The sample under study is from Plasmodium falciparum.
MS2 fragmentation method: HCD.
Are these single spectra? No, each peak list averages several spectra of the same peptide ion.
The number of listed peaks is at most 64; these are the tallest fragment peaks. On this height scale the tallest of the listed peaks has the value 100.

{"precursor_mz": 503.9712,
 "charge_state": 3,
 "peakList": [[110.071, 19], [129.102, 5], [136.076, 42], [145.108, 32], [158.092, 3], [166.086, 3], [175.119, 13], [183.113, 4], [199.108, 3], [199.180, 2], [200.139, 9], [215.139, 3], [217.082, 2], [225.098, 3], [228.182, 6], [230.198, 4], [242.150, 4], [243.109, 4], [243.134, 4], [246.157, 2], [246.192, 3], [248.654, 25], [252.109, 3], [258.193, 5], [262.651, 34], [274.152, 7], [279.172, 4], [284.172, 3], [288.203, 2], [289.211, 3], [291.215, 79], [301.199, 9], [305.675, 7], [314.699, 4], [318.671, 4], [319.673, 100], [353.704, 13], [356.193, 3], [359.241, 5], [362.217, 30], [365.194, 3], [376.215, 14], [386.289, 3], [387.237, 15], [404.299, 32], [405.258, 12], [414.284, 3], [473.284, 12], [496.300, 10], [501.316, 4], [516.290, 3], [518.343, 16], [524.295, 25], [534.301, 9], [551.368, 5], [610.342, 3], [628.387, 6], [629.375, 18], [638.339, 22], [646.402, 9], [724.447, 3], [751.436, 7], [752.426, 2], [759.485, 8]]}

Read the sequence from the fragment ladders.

The neutral mass is 1508.892 Da for the 3+ precursor at m/z 503.9712.

The y ladder begins at 19.018 (water plus a proton) and is read from the C-terminus:
y1 291.215: +272.197 = K(+144.10)
y2 404.299: +113.084 = L/I
y3 518.343: +114.044 = N
y4 646.402: +128.059 = Q
y5 759.485: +113.083 = L/I
Remainder from the last y ion to MH+: 750.41 = a gap (residues unknown)

b-ion series, N-terminus onward, starting at 1.007 (a proton):
b1 274.152: +273.145 = E with the terminal +144.10
b2 387.237: +113.085 = L/I
b3 524.295: +137.058 = H
b4 638.339: +114.044 = N

Across the two ladders, b 638.339 to the complement of y 759.485: 113.08 = L/I

The sequence assigned to this spectrum is [+144.1021]-ELHNILQNIK[+144.1021], and its computed mass is 1508.892 Da. Telling L from I takes more than these masses.

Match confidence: very high, 99%
Ions assigned: 110.071 = H immonium; 145.108 = intact tag; 242.150 = int LQ; 243.109 = int QN; 246.157 = a1; 252.109 = int HN; 262.651 = b3^2; 274.152 = b1; 291.215 = y1; 319.673 = b4^2; 356.193 = int LQN; 359.241 = a2; 365.194 = int LHN; 376.215 = b5^2; 386.289 = y2-18; 387.237 = b2; 404.299 = y2; 496.300 = a3; 501.316 = y3-17; 518.343 = y3; 524.295 = b3; 610.342 = a4; 628.387 = y4-18; 629.375 = y4-17; 638.339 = b4; 646.402 = y4; 759.485 = y5